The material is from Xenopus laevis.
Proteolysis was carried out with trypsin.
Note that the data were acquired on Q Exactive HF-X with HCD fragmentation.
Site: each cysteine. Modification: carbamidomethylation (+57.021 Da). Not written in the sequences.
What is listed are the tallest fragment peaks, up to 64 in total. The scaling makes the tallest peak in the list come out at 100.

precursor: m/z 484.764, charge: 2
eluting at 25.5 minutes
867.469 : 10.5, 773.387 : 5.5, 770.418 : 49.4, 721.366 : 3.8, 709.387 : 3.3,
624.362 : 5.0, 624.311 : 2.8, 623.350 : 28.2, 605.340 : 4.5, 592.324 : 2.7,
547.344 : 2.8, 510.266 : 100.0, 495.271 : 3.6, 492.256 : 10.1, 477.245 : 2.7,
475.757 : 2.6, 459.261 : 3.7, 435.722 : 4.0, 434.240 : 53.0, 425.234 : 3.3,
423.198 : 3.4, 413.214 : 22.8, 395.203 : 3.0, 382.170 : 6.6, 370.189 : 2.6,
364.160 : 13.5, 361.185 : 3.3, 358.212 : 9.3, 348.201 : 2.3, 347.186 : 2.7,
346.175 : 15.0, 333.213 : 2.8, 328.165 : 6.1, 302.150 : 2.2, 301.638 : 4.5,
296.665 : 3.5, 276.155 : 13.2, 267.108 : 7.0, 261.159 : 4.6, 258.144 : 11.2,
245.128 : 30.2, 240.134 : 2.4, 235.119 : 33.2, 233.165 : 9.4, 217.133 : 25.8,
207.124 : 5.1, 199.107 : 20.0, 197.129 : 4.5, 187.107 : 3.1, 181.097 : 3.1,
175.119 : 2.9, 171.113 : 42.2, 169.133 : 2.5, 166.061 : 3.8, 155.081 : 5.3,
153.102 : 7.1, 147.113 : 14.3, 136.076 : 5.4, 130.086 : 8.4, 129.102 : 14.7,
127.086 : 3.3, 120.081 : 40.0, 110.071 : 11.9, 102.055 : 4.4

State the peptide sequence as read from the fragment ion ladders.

Neutral mass 967.513 Da (precursor m/z 484.764, 2+).

With water plus a proton (19.018) as the starting point, the y ladder from the C-terminus reads:
y1 147.113: +128.095 = K
y2 276.155: +129.042 = E
y3 413.214: +137.059 = H
y4 510.266: +97.052 = P
y5 623.350: +113.084 = L/I
y6 770.418: +147.068 = F
y7 867.469: +97.051 = P
What remains between the final y ion and the whole peptide (MH+)? 101.05 = T

b series, N-terminal residue first, counted from a proton (1.007):
b2 199.107: +198.100 = possibly P + T
b3 346.175: +147.068 = F
b4 459.261: +113.086 = L/I

So the match is TPFLPHEK, and its mass works out to 967.513 Da. The mass differences alone cannot distinguish L from I.

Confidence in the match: 0.99
Marked peaks:
102.055: immonium E
110.071: immonium H
120.081: immonium F
129.102: y1-H2O
130.086: y1-NH3
147.113: y1
171.113: a2
181.097: b2-H2O
199.107: b2
207.124: internal-PH-CO
217.133: internal-PF-CO
233.165: internal-FL-CO
235.119: internal-PH
245.128: internal-PF
258.144: y2-H2O
261.159: internal-FL
267.108: internal-HE
276.155: y2
328.165: b3-H2O
346.175: b3
347.186: b6++
348.201: internal-LPH
358.212: internal-PFL
364.160: internal-PHE
395.203: y3-H2O
413.214: y3
425.234: y7-H2O++
434.240: y7++
459.261: b4
475.757: p-H2O++
477.245: internal-LPHE
492.256: y4-H2O
495.271: internal-FLPH
510.266: y4
592.324: internal-PFLPH
605.340: y5-H2O
623.350: y5
721.366: internal-PFLPHE
770.418: y6
867.469: y7